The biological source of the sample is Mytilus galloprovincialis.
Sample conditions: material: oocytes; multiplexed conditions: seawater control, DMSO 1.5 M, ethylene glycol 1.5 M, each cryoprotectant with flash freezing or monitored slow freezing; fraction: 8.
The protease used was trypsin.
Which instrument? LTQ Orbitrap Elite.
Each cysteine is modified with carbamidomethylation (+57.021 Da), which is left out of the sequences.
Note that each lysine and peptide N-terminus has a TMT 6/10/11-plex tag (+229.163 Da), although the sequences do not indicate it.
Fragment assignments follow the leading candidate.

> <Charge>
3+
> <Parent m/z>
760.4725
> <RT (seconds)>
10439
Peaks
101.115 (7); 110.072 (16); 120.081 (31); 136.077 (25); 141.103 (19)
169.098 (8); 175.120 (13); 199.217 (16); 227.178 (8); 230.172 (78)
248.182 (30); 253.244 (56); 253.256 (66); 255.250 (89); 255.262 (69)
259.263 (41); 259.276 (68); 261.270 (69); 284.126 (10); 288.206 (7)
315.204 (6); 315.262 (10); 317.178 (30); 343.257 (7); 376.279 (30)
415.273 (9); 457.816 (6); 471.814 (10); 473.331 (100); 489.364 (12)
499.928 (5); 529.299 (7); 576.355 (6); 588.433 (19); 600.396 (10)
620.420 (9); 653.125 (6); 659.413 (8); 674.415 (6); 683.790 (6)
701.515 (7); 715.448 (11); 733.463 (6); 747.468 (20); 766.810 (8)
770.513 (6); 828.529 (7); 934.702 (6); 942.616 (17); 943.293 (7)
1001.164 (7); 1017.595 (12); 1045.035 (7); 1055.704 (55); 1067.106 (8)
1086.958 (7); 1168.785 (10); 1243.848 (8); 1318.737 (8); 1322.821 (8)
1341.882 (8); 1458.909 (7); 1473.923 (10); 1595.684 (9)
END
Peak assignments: 473.331 is y2+ | 230.172 is whole tag | 1055.704 is b5+ | 120.081 is immonium F | 376.279 is y1+ | 942.616 is b4+ | 1473.923 is b9+ | 471.814 is b4++ | 1168.785 is b6+ | 620.420 is b7++ | 415.273 is b3++ | 659.413 is y3+
Likeliest peptide: KNQILLAFSFWPK
ID confidence: secure, 99%
Formula: C103[13C]12H178N21[15N]3O23; Calculated monoisotopic mass: 2278.3810 Da; Precursor mass error: +6.4 ppm; Matched intensity: 28%; Bond coverage: 9 of 12; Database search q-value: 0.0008; Source protein: NIPSNAP domain-containing protein (MGAL_10B048721, A0A8B6HP87); Protein positions: 196-208; Species: Mytilus galloprovincialis; Measured neutral mass: 2278.396 Da; Order not fixed by the main ion series: K1-Q3, F8-S9